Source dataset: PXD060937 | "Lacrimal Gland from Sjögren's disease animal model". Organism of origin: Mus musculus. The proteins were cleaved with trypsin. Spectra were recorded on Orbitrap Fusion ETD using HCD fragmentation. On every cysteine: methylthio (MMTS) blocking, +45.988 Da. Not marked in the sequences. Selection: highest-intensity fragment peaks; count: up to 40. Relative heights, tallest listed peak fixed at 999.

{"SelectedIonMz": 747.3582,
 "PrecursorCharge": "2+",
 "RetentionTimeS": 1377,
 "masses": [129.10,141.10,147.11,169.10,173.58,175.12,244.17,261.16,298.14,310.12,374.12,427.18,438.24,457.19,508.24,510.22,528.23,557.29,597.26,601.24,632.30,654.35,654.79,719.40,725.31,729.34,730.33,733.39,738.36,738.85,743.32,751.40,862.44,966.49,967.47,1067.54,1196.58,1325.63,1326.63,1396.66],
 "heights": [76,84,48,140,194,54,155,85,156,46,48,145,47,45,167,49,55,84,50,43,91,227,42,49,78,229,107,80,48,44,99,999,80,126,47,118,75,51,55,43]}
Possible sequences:
#1 PAEETSQPPPSEPK (prob. 0.99)
Molecular formula: C64H100N16O25; Calculated mass: 1492.7046 Da; Species: Mus musculus
Peak labels: y7 (751.40); y6 (654.35); int PPPSE (508.24); b3 (298.14); y2 (244.17); b4 (427.18); b2 (169.10); y9 (966.49); y10 (1067.54); b7 (743.32); y5 (557.29); a2 (141.10); y8-NH3 (862.44); y7-H2O (733.39); b7-H2O (725.31); y1-H2O (129.10); y11 (1196.58); b5 (528.23); y12 M+1 (1326.63); y12 (1325.63); b6-H2O (597.26); b5-H2O (510.22); parent-H2O^2 (738.36); y1 (147.11); parent-NH3^2 (738.85); y13 (1396.66)